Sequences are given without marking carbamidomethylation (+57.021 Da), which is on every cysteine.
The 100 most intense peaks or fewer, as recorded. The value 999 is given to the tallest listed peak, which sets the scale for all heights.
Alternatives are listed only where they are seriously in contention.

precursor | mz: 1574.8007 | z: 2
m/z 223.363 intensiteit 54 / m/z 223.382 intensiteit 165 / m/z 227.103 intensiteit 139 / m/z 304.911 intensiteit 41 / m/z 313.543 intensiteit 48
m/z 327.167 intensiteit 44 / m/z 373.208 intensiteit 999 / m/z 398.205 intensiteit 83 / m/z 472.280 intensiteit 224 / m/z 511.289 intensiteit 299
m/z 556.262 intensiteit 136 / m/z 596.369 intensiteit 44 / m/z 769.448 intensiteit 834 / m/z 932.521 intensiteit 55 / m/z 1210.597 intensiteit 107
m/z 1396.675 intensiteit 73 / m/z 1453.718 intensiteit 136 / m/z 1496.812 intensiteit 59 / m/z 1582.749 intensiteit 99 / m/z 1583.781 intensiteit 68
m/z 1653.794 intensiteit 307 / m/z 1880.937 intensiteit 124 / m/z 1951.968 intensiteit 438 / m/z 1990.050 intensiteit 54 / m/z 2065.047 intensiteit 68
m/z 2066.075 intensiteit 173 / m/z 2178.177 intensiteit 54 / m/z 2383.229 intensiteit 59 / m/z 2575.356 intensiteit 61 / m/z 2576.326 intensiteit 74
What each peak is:
y3 +PEK: 373.208
y4 +V: 472.280
y7 +PSI: 769.448
y8 +Y: 932.521
y10 +DY: 1210.597
y12 +SV: 1396.675
y13 +G: 1453.718
y14 +E: 1582.749
y15 +A: 1653.794
y17 +NL: 1880.937
y18 +A: 1951.968
y19 +L: 2065.047
y25: 2575.356
b5-H2O: 556.262
internal-PE: 227.103
internal-PTGA: 327.167
internal-PTGAA: 398.205
internal-PTGAAL: 511.289
Best match: EELTTPTGAALLANLAEGSVDYYPSIVPEK
Probability: 90%
Mods: none
Calculated mass: 3147.5863 Da
Precursor mass error: +0.2 ppm
Explained intensity: 83%
Backbone bonds with an ion: 13 of 29
Protein's organism: Nitrososphaera viennensis
Observed mass: 3147.587 Da

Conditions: Origin (species): Nitrososphaera viennensis EN76. Recorded for this sample: strain: EN76; material: cells; treatment: copper limitation (TETA chelator); time: 13 days; extract: TRIzol protein extract. The protein sample was treated with trypsin for digestion. Instrument of acquisition: Q Exactive Plus. The peak lists were processed by MaxQuant, which moves fragments of known charge to their 1+ m/z.